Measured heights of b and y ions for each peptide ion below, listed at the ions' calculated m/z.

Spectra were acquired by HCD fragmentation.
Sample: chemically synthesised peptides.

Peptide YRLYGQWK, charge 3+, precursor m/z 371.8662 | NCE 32
```
147.113 30 <y1>
320.172 100 <b2>
333.192 45 <y2>
433.256 50 <b3>
461.251 3 <y3>
475.764 5 <y7++>
518.272 51 <y4>
596.319 6 <b4>
653.341 7 <b5>
681.336 7 <y5>
```

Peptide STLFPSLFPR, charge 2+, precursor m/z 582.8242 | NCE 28
```
175.119 1 <y1>
189.087 6 <b2>
272.172 2 <y2>
302.171 22 <b3>
310.182 1 <y5++>
358.708 19 <y6++>
419.240 3 <y3>
432.242 9 <y7++>
449.239 6 <b4>
488.784 1 <y8++>
532.324 1 <y4>
546.292 1 <b5>
619.356 5 <y5>
716.409 100 <y6>
746.408 1 <b7>
863.477 22 <y7>
976.561 8 <y8>
```

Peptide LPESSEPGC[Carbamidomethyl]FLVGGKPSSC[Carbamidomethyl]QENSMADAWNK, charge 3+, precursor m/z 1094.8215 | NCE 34
```
147.113 16 <y1>
211.144 50 <b2>
261.156 100 <y2>
340.187 44 <b3>
427.219 25 <b4>
447.235 57 <y3>
514.251 10 <b5>
518.272 74 <y4>
633.299 35 <y5>
643.293 39 <b6>
704.336 34 <y6>
797.368 7 <b8>
835.377 18 <y7>
862.854 19 <y15++>
922.409 21 <y8>
926.901 7 <y16++>
955.412 5 <y17++>
957.398 15 <b9>
983.923 17 <y18++>
1033.457 6 <y19++>
1036.452 22 <y9>
1089.999 5 <y20++>
1104.467 25 <b10>
1163.533 5 <y21++>
1165.494 11 <y10>
1217.551 11 <b11>
1272.059 3 <y23++>
1293.553 6 <y11>
1316.619 8 <b12>
1320.586 31 <y24++>
1428.623 2 <y26++>
1453.583 8 <y12>
1472.139 4 <y27++>
1540.615 7 <y13>
1627.648 4 <y14>
1724.700 39 <y15>
1909.817 3 <y17>
1966.838 12 <y18>
```